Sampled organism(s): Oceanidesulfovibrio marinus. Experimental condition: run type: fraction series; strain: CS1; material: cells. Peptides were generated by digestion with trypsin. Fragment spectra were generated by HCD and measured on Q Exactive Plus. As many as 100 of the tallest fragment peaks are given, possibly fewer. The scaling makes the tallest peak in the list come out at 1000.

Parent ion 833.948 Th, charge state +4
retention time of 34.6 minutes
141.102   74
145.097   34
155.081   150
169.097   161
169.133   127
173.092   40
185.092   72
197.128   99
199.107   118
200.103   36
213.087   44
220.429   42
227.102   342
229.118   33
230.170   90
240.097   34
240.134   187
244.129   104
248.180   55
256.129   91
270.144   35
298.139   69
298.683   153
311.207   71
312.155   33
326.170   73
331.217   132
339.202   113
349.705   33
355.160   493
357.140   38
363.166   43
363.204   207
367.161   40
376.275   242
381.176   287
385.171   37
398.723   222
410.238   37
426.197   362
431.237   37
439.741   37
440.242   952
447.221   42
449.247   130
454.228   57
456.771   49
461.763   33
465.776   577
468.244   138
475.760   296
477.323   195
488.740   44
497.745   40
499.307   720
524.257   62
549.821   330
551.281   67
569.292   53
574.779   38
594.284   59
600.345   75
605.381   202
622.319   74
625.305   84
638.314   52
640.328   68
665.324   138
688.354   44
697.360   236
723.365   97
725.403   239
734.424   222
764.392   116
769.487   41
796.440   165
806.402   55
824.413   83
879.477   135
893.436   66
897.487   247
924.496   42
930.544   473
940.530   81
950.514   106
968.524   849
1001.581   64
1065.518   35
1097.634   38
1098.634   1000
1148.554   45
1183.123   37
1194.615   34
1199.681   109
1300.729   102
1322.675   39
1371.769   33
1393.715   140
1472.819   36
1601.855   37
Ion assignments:
- 141.102: internal-PA-CO
- 145.097: internal-AT-CO
- 155.081: internal-AT-H2O
- 169.097: internal-PA
- 169.133: internal-PV-CO
- 173.092: internal-AT
- 197.128: internal-PV
- 199.107: internal-TP
- 200.103: internal-QA
- 227.102: internal-PE
- 229.118: internal-VE
- 230.170: tag ion
- 240.134: internal-APA
- 244.129: internal-ATA
- 270.144: internal-TAP
- 298.139: internal-APE
- 326.170: internal-PVE
- 331.217: b1
- 339.202: internal-PAAV
- 355.160: internal-PEQ
- 376.275: y1
- 426.197: internal-APEQ
- 454.228: internal-PVEQ
- 456.771: y6-H2O++
- 465.776: y6++
- 468.244: internal-PAAVE
- 477.323: y2
- 499.307: b3
- 549.821: y8++
- 569.292: internal-PAAVET
- 594.284: internal-PEQAPA
- 600.345: y9++
- 605.381: y3
- 622.319: internal-PAPVEQ
- 725.403: b5
- 734.424: y4
- 796.440: b6
- 879.477: b7-H2O
- 897.487: b7
- 930.544: y6
- 940.530: a8
- 950.514: b8-H2O
- 968.524: b8
- 1001.581: y7
- 1098.634: y8
- 1183.123: y21++
- 1194.615: b10
- 1199.681: y9
- 1300.729: y10
- 1322.675: b11
- 1371.769: y11
- 1393.715: b12
- 1472.819: y12
- 1601.855: y13
Top candidate: [+229.1629]-TPAPEATAPEQAPAAVETATTPAPVEQTK[+229.1629]
Certainty: confident
Elemental formula: C140[13C]8H240N34[15N]2O50
Theoretical neutral mass: 3331.7553 Da
Matched intensity: 68%
Bonds covered: 21 of 28
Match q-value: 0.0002
Protein match: AMIN domain-containing protein (E8L03_20565, A0ABX6NN86)
Residues: 123-151
Taxon: Oceanidesulfovibrio marinus
Order not shown by the fragments: P2-A3, P4-E5, P9-E10, P13-V16, P24-V25